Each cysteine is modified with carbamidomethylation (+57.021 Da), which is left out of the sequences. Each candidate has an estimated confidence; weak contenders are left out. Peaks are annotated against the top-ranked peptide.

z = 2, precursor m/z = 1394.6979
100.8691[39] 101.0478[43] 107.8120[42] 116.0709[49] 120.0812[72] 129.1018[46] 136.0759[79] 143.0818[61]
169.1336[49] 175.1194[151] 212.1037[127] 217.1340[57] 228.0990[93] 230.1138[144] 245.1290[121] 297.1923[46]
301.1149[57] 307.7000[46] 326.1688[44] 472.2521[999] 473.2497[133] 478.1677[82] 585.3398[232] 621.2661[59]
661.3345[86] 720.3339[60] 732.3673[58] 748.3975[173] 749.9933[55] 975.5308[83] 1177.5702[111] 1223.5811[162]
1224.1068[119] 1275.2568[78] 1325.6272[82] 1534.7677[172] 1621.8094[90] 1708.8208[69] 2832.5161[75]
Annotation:
- 175.1194: y1
- 472.2521: y4
- 585.3398: y5
- 748.3975: y6
- 975.5308: y8
- 1177.5702: y10
- 1534.7677: y13
- 1621.8094: y14
- 1708.8208: y15
- 1223.5811: y22²⁺
- 143.0818: b2
- 230.1138: b3
- 212.1037: b3-H2O
- 732.3673: b7-H2O
- 217.1340: int PF-CO
- 245.1290: int PF
- 120.0812: imm. F
- 136.0759: imm. Y
Putative peptide: AASLPFYGSSVSSPLFSDNIYLPAER (very likely, 90%)
Mods: none
Calculated monoisotopic mass: 2787.3756 Da
Precursor error: +2.0 ppm
Bonds covered: 12 of 25
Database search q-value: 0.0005
From protein: RRM domain-containing protein (AXG93_4324s1470, A0A176W012)
Organism: Marchantia polymorpha
Precursor neutral mass: 2787.381 Da
Stretches of unproven order: P5-V11, P14-F16, S17-D18, N19-I20, P23-E25

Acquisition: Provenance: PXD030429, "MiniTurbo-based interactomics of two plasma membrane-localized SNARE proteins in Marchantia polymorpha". The biological material was derived from Marchantia polymorpha. The peptides come from proteins digested with trypsin. Fragment spectra were generated by HCD and measured on Q Exactive.